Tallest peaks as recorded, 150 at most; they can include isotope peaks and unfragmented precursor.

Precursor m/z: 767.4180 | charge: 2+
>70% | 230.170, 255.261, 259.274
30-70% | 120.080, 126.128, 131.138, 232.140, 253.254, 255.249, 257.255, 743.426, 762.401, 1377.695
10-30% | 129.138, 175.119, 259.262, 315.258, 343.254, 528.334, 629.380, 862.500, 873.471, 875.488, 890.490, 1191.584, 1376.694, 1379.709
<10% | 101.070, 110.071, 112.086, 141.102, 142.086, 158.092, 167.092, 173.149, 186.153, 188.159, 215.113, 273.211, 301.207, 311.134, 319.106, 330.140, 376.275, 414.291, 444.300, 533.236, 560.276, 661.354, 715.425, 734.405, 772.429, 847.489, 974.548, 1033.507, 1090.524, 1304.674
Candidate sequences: {"(tmt)-LTGC(cam)TLVVGGDGR": 0.99}
Molecular formula: C61[13C]4H113N18[15N]O21S | Explained intensity: 41% | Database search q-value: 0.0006 | Species: Mytilus galloprovincialis | Neutral mass: 1532.821 Da
Annotated peaks: y1+ (175.119), y2+ (232.140), y6+ (560.276), y8+ (772.429), y9+ (873.471), y10+ (1033.507), y11+ (1090.524), y12+ (1191.584), b1+ (343.254), b2+ (444.300), b4+ (661.354), b5+ (762.401), b6+ (875.488), b7+ (974.548), y1-NH3+ (158.092), y2-NH3+ (215.113), y3-NH3+ (330.140), a1+ (315.258), a5+ (734.405), a6+ (847.489), internal TGC(cam) (319.106), immonium R-NH3 (112.086), cleaved tag (230.170), reporter ion (126.128), reporter ion (129.138), reporter ion (131.138)

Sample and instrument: Source organism: Mytilus galloprovincialis. Experimental condition: run type: fraction series; material: hemocytes; tmt mix: 5 control and 5 Vibrio splendidus infected pools; fraction: high pH fraction 5. Proteins were subjected to digestion with trypsin. Instrument of acquisition: LTQ Orbitrap Elite.